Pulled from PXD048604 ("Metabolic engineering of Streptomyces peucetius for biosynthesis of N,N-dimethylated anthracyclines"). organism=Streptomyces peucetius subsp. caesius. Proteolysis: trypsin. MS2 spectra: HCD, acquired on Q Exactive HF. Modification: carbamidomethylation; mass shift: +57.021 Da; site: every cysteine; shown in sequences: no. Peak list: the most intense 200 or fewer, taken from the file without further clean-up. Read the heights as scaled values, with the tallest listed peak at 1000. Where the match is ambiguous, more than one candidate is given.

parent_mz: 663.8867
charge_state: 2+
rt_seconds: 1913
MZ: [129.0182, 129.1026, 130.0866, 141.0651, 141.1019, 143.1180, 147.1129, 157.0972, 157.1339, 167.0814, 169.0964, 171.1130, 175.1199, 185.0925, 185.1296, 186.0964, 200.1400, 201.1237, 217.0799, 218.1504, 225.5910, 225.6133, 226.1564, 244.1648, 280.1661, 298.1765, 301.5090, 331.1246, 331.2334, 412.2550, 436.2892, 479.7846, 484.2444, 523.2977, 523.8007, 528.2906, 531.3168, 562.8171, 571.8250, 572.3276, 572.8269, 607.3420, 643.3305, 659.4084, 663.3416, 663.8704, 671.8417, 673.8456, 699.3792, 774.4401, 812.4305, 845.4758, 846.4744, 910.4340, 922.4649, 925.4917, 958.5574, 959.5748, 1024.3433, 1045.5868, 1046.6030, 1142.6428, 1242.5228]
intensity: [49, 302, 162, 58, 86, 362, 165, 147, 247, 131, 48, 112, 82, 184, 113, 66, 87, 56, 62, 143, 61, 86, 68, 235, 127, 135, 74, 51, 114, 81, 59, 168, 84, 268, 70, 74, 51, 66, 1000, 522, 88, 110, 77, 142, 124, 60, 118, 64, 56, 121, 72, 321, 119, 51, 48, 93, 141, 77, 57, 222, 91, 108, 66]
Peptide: LAPSLADKAELAK (99%)
PTMs: none
Monoisotopic mass: 1325.7555 Da
Intensity explained: 69%
Bond coverage: 11 of 12
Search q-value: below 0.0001
Organism: Streptomyces peucetius
Annotation: 129.10: y1-H2O, 130.09: y1-NH3, 141.10: int AP-CO, 147.11: y1, 157.10: int PS-CO, 157.13: a2, 167.08: int PS-H2O, 169.10: int AP, 185.09: int PS, 185.13: b2, 200.14: y2-H2O, 201.12: y2-NH3, 218.15: y2, 280.17: int PSL-H2O, 298.18: int PSL, 331.23: y3, 479.78: y9^2, 484.24: int PSLAD, 523.30: y10^2, 523.80: y10^2 isotope, 531.32: y5, 562.82: y11-H2O^2, 571.83: y11^2, 572.33: y11^2 isotope, 572.83: y11^2 2nd isotope, 607.34: y12^2, 659.41: y6, 774.44: y7, 845.48: y8, 846.47: y8 isotope, 958.56: y9, 1045.59: y10, 1142.64: y11